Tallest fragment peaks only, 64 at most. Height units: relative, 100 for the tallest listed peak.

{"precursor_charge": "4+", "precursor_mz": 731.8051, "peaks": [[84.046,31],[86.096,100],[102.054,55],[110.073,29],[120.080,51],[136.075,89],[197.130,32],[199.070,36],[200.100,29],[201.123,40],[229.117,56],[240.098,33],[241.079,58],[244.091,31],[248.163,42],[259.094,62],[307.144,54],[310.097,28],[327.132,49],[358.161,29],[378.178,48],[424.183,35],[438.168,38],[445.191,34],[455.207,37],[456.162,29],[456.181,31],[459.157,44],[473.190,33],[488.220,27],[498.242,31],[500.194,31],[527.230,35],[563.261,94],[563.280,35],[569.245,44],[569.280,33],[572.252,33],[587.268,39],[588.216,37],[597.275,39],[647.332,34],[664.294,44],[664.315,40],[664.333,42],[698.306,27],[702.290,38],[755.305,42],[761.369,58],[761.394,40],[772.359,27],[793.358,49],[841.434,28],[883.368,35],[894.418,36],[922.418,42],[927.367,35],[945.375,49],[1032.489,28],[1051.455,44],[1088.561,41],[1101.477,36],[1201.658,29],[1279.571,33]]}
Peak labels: 248.163 y2+ +TK, 563.261 y5+ +GEE, 664.315 y6+ +T, 793.358 y7+ +E, 922.418 y8+ +E, 1051.455 y9+ +E, 1279.571 y11+ +VE, 587.268 b5+, 702.290 b6+ +D, 945.375 b8+ +QD, 240.098 b2-H2O+, 241.079 b2-NH3+, 327.132 b3-H2O+, 456.181 b4-H2O+, 927.367 b8-H2O+, 102.054 a1+, 358.161 int. ELD, 445.191 int. SELD, 473.190 int. DVEE, 86.096 imm. L/I
Candidates:
* EQSELDQDLDDVEEVEEEETGEETK: 0.90
Elemental formula: C117H182N28O59 | Intensity explained: 35% | Bonds covered: 10 of 24 | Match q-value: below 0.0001 | From protein: Nucleosome assembly protein 1-like 1 (NAP1L1, P55209) | Protein positions: 8-32 | Organism: Homo sapiens

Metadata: The sample under study is from Homo sapiens. Tryptic digest of 4 µg cell lysate injected directly on a 2 m, 100 µm i.d. monolithic silica C18 capillary column; 8 h gradient at 500 nL/min; TripleTOF 5600; UniProt search, 1% FDR. Digested with trypsin. Recorded on TripleTOF 5600.